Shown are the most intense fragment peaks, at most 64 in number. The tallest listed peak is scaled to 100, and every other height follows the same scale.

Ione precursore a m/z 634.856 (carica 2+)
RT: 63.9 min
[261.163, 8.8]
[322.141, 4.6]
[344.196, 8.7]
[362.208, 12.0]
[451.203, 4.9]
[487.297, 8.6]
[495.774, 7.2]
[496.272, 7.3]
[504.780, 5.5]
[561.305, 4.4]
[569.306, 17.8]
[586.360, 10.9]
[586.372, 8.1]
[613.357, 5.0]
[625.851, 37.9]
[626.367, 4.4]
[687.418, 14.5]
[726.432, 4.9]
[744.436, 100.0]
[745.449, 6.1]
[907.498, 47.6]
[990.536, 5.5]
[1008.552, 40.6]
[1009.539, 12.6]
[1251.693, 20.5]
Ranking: {"LFTYGTVNVVR": "high"}
Theoretical neutral mass: 1267.6925 Da | Explained intensity: 83% | Cleavages seen: 6 of 10 | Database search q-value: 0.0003
Assigned peaks:
  261.163 b2
  322.141 internal TYG
  344.196 b3-H2O
  362.208 b3
  487.297 y4
  495.774 y9-H2O++
  496.272 y9-NH3++
  504.780 y9++
  569.306 y10-H2O++
  586.372 y5
  625.851 prec-H2O++
  687.418 y6
  726.432 y7-H2O
  744.436 y7
  907.498 y8
  990.536 y9-H2O
  1008.552 y9

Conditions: Enzyme: trypsin. Analysis was carried out on timsTOF HT.